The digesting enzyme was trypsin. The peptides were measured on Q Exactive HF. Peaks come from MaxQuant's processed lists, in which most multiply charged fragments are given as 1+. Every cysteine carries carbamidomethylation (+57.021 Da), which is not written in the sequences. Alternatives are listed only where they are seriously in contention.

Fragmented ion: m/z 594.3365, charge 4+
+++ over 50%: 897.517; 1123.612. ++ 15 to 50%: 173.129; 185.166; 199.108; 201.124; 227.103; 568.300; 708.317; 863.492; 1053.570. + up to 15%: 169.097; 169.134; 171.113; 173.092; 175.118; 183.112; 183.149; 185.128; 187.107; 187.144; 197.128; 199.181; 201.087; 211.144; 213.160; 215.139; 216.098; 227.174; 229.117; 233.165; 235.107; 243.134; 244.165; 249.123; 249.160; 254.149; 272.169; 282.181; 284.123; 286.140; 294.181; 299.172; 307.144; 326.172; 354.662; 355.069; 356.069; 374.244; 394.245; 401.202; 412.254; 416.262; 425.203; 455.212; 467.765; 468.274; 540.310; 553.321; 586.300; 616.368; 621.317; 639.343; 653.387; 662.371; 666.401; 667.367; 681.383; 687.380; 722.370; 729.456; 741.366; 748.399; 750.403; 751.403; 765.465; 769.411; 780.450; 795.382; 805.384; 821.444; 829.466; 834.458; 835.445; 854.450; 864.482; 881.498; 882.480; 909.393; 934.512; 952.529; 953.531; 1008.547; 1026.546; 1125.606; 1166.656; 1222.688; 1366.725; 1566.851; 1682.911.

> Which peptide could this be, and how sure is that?
IPVEEIVTAVTVPEPIERPSAK
Match confidence: confident, 99%
Not ruled out: none in contention

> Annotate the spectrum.
1123.612,y10
897.517,y8
863.492,b8-H2O
227.103,int PE
185.166,int IV-CO
568.300,b5
199.108,int PE-CO
201.124,y2-NH3
681.383,b6
667.367,int PVEEIV
1222.688,y11
213.160,int IV
780.450,b7
455.212,int PVEE
215.139,int EI-CO
183.149,a2
173.092,int TA
197.128,int PV
1008.547,y9-H2O
662.371,y12^2
881.498,b8
169.134,int PV-CO
326.172,int PVE
211.144,b2
171.113,int AV
934.512,b9-H2O
952.529,b9
687.380,y6
229.117,int VE
1026.546,y9
243.134,int EI
653.387,a6

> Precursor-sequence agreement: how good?
The calculated m/z equals 594.3362; accordingly, the error equals +0.6 ppm.

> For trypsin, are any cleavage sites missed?
Zero missed sites.